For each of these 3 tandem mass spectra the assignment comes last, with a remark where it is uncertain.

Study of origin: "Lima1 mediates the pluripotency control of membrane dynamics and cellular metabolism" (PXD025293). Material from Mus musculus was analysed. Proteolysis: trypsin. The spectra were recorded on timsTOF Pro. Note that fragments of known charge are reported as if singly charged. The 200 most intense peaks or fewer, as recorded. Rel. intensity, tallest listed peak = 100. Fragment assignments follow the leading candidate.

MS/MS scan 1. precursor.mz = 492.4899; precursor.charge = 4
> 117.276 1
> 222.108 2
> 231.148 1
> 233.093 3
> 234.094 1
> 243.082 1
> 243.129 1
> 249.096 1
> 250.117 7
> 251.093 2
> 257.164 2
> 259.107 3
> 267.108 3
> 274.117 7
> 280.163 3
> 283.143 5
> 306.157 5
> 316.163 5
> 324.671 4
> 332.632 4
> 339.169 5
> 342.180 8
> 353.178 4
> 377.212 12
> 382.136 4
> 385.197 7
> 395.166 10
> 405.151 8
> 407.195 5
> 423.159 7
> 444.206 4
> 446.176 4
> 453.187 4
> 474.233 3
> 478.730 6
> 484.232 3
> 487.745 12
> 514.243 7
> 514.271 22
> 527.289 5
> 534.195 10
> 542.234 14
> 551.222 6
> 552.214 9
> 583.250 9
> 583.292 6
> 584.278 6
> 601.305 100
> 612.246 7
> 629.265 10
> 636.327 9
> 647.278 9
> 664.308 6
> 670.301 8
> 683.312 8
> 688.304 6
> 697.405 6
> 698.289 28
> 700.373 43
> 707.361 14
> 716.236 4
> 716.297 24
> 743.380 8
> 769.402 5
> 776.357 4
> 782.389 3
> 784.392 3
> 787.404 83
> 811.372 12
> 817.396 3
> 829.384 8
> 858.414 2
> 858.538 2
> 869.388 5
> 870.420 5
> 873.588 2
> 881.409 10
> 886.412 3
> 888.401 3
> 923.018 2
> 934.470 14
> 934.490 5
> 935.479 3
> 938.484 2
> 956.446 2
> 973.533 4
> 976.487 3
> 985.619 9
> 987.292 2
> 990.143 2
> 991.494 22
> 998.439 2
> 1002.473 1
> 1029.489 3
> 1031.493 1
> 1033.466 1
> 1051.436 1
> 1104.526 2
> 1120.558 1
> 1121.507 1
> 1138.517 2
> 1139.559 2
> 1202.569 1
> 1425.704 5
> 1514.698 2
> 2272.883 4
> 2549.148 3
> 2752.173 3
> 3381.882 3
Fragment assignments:
- 249.096: internal-EH-H2O
- 259.107: b2-NH3
- 267.108: internal-EH
- 342.180: y6-NH3++
- 377.212: y3
- 385.197: y7-H2O++
- 395.166: internal-QEH
- 514.271: y4
- 542.234: b4
- 583.292: y5-H2O
- 584.278: y5-NH3
- 601.305: y5
- 612.246: b5-NH3
- 629.265: b5
- 688.304: a6
- 698.289: b6-H2O
- 700.373: y6
- 716.297: b6
- 787.404: y7
- 811.372: b7-H2O
- 829.384: b7
- 888.401: b16-NH3++
- 934.470: y8
- 935.479: y8 M+1
- 991.494: y9
- 1033.466: b9
- 1120.558: y10-H2O
- 1425.704: y13
Peptide call: FQEHSSIFGFSVSHTTR, almost certain
Molecular formula: C88H127N25O27
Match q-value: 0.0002
Measured neutral mass: 1965.930 Da
Termini: one end was not made by the enzyme
Order not fixed by the main ion series: F1-H4, T15-R17

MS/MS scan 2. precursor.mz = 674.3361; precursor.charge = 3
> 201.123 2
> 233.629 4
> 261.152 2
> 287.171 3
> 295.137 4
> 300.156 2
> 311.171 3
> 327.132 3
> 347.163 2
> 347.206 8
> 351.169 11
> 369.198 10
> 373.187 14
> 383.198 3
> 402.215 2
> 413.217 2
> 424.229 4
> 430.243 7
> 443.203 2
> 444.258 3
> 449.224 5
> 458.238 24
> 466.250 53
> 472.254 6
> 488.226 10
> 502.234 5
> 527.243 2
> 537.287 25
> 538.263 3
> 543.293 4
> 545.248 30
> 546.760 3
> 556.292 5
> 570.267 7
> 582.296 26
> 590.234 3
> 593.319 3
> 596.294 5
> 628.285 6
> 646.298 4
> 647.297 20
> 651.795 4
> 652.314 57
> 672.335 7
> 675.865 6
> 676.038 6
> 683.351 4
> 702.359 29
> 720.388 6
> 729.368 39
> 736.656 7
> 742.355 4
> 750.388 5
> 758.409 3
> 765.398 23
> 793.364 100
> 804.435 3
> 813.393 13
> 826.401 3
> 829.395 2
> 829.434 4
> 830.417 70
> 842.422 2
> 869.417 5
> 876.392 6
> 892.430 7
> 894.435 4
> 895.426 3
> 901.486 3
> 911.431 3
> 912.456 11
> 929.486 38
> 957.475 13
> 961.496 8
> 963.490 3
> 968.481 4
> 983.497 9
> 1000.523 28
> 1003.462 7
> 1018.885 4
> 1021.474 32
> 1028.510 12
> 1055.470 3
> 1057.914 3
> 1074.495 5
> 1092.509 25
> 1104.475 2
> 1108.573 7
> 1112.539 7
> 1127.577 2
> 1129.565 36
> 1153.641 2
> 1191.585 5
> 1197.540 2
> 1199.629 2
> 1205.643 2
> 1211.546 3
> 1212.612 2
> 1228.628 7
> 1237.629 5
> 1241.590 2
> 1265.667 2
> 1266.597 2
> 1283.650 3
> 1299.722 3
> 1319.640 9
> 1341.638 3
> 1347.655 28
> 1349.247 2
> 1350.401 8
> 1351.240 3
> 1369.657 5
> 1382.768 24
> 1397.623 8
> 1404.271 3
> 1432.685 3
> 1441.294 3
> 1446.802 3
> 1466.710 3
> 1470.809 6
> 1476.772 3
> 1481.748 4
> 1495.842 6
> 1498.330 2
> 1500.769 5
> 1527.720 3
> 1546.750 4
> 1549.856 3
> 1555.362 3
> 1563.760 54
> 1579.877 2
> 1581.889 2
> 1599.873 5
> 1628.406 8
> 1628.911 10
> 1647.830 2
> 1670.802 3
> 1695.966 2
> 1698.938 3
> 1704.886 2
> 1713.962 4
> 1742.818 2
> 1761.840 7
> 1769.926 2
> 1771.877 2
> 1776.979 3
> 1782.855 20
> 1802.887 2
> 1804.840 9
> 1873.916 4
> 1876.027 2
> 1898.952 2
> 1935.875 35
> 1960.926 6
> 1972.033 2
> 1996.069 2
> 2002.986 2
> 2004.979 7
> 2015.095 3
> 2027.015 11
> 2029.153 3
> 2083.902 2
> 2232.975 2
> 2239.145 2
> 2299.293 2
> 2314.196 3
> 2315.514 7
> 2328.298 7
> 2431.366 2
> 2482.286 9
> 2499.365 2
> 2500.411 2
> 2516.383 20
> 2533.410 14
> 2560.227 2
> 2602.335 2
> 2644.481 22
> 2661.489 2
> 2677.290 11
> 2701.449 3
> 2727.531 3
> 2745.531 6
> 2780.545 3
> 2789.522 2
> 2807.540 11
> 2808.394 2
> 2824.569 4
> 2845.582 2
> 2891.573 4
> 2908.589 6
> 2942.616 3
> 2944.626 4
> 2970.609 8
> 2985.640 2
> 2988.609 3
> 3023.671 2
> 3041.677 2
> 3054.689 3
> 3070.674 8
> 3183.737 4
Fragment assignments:
- 287.171: y3-CH4SO
- 295.137: internal-S[Dehydrated]QP
- 300.156: internal-VAE
- 311.171: internal-LS[Dehydrated]Q
- 351.169: y3
- 373.187: internal-QPF
- 424.229: y4-CH4SO
- 430.243: a4
- 443.203: internal-FTGH
- 458.238: b4
- 472.254: internal-PFQV
- 488.226: y4
- 502.234: y9-H2O++
- 538.263: b5-NH3
- 543.293: internal-PFQVA
- 545.248: y5
- 546.760: y10++
- 582.296: y6-CH4SO
- 596.294: y11++
- 628.285: y6-H2O
- 646.298: y6
- 672.335: internal-PFQVAE
- 702.359: b6
- 729.368: y7-CH4SO
- 793.364: y7
- 813.393: b7-NH3
- 830.417: b7
- 892.430: y8
- 901.486: a8
- 912.456: b8-NH3
- 929.486: b8
- 957.475: y9-CH4SO
- 983.497: b9-NH3
- 1000.523: b9
- 1003.462: y9-H2O
- 1021.474: y9
- 1028.510: y10-CH4SO
- 1074.495: y10-H2O
- 1092.509: y10
- 1112.539: b10-NH3
- 1127.577: y11-CH4SO
- 1129.565: b10
- 1191.585: y11
- 1228.628: b11
- 1319.640: y12
- 1466.710: y13
- 1563.760: y14
- 1742.818: y16-H2O
- 1873.916: y17
Peptide call: FLS[Dehydrated]QPFQVAEVFTGHM[Oxidation]GK, highly likely
Molecular formula: C94H137N23O25S
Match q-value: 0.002
Measured neutral mass: 2019.986 Da
Order not fixed by the main ion series: L2-Q4, M16-K18

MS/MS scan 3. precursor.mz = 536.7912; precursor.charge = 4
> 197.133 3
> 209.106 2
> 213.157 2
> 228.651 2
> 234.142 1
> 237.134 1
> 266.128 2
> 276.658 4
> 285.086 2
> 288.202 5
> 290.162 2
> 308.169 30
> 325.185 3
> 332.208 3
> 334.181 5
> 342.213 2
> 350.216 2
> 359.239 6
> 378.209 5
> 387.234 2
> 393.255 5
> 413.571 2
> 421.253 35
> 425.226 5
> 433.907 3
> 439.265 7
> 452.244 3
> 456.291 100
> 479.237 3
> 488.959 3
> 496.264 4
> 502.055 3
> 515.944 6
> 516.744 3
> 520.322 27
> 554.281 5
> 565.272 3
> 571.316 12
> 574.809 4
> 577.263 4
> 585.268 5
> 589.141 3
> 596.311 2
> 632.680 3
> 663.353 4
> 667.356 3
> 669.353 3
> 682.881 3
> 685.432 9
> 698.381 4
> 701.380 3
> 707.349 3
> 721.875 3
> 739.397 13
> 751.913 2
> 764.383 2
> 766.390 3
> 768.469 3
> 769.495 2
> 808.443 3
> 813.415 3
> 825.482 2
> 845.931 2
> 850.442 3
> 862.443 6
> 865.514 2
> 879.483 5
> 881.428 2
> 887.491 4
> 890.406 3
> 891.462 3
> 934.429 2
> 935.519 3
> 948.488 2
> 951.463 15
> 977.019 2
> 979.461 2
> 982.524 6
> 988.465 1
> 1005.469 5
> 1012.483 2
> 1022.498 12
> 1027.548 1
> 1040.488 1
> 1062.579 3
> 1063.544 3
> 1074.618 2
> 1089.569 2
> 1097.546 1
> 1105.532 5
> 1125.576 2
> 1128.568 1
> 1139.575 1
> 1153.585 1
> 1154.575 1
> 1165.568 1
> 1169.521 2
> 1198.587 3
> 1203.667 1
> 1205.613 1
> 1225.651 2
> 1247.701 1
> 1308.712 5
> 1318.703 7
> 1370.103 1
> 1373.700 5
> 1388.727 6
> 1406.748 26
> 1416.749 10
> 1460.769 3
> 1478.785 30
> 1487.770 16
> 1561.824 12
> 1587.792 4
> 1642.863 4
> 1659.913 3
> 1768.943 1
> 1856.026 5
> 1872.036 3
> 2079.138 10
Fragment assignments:
- 209.106: b2
- 213.157: internal-VI
- 228.651: y4++
- 237.134: internal-HV
- 288.202: y2
- 290.162: b3-H2O
- 308.169: b3
- 334.181: b6++
- 342.213: y3-NH3
- 350.216: internal-HVI
- 359.239: y3
- 421.253: b4
- 425.226: internal-AT[Dehydrated]NR
- 439.265: y4-NH3
- 456.291: y4
- 520.322: b5
- 571.316: y5
- 667.356: b6
- 721.875: b14-H2O++
- 739.397: y14++
- 862.443: y16++
- 982.524: y9
- 1373.700: b13
- 1388.727: y13-H2O
- 1406.748: y13
- 1460.769: y14-NH3
- 1872.036: y18-CH4SO
Peptide call: AHVIVM[Oxidation]AAT[Dehydrated]NRPNSIDPALR, more likely than not
Measured neutral mass: 2143.136 Da